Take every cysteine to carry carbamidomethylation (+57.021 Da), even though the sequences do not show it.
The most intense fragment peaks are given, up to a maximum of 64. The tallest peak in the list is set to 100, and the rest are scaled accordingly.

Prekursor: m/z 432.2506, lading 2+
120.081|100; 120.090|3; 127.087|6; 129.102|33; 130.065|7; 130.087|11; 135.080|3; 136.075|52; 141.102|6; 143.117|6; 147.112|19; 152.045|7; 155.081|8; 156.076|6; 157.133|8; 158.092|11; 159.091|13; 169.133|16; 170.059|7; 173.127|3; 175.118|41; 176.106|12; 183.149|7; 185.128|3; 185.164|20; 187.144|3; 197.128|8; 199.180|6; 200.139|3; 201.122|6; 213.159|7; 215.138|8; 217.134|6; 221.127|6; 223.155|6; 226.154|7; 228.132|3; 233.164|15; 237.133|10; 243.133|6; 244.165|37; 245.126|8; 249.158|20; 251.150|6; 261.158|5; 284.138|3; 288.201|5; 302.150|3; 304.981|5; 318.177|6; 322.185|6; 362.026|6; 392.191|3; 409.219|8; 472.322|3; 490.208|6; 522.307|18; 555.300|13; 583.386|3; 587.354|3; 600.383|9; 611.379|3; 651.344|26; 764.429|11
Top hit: VLELFSR
Reliability: 95%
Modified residues: none; Molecular formula: C40H66N10O11; Matched intensity: 35%; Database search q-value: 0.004; From protein: N-acetyltransferase domain-containing protein (Nat8f4, Q8CID2); Protein's organism: Mus musculus
Matched peaks:
120.081	imm. F
175.118	y1
651.344	y5
185.164	a2
522.307	y4
764.429	y6
158.092	y1-NH3
245.126	y2-NH3
409.219	y3
213.159	b2
392.191	y3-NH3

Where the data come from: Sampled organism(s): Mus musculus. Experimental condition: material: male germ cells; fraction: fraction 5. For digestion, trypsin was used. The instrument was Q Exactive HF, and the fragmentation method was HCD.